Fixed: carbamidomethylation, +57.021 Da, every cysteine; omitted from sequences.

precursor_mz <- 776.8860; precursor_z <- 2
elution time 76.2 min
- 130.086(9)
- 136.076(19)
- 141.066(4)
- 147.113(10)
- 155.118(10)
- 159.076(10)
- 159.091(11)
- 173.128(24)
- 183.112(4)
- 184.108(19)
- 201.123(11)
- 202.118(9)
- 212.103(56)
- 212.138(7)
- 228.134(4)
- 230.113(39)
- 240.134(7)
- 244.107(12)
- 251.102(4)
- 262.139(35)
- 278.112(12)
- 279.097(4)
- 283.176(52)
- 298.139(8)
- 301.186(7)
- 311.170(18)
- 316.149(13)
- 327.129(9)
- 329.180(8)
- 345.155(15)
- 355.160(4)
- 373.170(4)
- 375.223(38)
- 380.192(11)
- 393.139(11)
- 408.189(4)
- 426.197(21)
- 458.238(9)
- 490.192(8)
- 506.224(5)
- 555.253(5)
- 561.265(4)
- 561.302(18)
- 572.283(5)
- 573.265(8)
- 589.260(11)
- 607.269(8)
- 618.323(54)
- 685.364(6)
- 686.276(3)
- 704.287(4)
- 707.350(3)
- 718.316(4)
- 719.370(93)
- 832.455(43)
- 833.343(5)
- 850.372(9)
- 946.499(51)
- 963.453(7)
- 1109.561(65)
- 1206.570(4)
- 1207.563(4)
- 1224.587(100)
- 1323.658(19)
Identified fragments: 1224.587: y10 | 719.370: y6 | 1109.561: y9 | 212.103: b3-18 | 618.323: y5 | 946.499: y8 | 832.455: y7 | 230.113: b3 | 375.223: y3 | 262.139: y2 | 173.128: int. TV-28 | 426.197: b5-18 | 1323.658: y11 | 136.076: Imm-Y | 561.302: y4 | 311.170: b4-18 | 345.155: int. TGW | 316.149: int. TVD | 278.112: int. YN | 244.107: int. GW | 159.091: Imm-W | 201.123: int. TV | 589.260: b6-18 | 393.139: int. DYN | 159.076: int. GT | 147.113: y1 | 130.086: y1-17 | 458.238: int. ITGW | 202.118: a3 | 329.180: b4 | 298.139: int. TVD-18 | 607.269: b6 | 301.186: a4 | 506.224: int. DYNI | 1207.563: y10-17 | 251.102: int. DY-28 | 1206.570: y10-18 | 704.287: b7-17 | 183.112: int. TV-18 | 141.066: int. GT-18 | 228.134: int. NI | 279.097: int. DY | 373.170: int. GTVD
Peptide matches:
#1 AGTVDYNITGWLDK | firm, 99%
Formula: C70H105N17O23
Share of listed intensity explained: 83%
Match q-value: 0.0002
Precursor neutral mass: 1551.757 Da

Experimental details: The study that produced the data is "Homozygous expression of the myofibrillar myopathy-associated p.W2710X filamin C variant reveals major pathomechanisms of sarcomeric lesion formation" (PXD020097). Organism: Mus musculus. Sample conditions: material: soleus muscle fiber sarcoplasm, laser-microdissected; extract: tryptic digest. The proteins had been digested by trypsin. Instrument | Q Exactive.